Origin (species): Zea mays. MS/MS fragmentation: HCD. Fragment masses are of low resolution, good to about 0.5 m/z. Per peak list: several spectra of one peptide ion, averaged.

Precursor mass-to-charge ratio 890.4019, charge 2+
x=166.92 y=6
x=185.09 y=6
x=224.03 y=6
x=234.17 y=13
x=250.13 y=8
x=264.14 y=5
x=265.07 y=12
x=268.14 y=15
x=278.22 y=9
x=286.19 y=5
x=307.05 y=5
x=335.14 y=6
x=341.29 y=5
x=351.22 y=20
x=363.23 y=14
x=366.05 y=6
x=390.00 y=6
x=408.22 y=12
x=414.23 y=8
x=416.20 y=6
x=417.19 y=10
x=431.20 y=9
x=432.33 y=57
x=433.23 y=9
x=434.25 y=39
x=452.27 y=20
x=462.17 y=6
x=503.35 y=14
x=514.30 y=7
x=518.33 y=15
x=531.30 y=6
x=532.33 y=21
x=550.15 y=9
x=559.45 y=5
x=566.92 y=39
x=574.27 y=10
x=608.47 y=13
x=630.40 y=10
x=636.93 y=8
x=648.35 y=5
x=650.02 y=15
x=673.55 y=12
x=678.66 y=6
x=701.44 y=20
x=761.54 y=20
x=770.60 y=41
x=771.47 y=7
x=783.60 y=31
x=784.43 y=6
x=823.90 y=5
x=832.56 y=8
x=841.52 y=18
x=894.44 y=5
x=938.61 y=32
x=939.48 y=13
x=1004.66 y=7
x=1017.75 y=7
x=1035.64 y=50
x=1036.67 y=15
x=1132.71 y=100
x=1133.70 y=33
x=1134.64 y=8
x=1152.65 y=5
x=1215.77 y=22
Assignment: S(+79.97)PTTT(+79.97)PPPAPVAAPTSK (good, 90%)
Modifications: phosphorylation on S1 and phosphorylation on T5; Elemental formula: C72H120N18O30P2; Theoretical neutral mass: 1778.7893 Da; Order not shown by the fragments: S1-P2, T4-T5, S16-K17
Interpreted peaks: [(234.17, "y2"), (265.07, "b2"), (268.14, "b3-98"), (335.14, "y3"), (366.05, "b3"), (414.23, "y4-18"), (432.33, "y4"), (433.23, "y4 iso1"), (503.35, "y5"), (518.33, "y11(2+)"), (550.15, "b5-98"), (566.92, "y12(2+)"), (574.27, "y6"), (608.47, "y13-98(2+)"), (673.55, "y7"), (770.60, "y8"), (771.47, "y8 iso1"), (841.52, "y9"), (938.61, "y10"), (1017.75, "y11-18"), (1035.64, "y11"), (1036.67, "y11 iso1"), (1132.71, "y12"), (1133.70, "y12 iso1"), (1215.77, "y13-98")]